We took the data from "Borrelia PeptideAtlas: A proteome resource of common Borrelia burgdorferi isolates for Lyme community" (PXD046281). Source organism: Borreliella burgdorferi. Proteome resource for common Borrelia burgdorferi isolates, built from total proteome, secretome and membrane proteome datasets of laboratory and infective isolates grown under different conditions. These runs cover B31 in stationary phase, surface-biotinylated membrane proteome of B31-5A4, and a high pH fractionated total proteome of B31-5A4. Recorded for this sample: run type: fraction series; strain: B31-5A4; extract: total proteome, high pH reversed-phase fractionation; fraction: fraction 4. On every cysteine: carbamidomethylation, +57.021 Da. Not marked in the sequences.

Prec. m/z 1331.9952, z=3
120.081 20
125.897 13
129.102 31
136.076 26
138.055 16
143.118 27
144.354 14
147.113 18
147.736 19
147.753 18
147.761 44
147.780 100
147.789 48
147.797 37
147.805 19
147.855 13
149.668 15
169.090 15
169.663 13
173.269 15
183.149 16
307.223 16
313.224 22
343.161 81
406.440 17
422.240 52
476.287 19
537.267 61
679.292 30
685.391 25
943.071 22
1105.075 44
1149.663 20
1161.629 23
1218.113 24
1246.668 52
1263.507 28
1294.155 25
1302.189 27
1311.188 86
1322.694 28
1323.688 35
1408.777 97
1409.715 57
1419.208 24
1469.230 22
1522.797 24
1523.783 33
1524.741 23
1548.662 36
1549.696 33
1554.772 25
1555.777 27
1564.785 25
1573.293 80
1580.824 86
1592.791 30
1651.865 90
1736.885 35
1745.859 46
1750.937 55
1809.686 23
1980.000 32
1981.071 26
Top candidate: not identified
Neutral mass: 3992.964 Da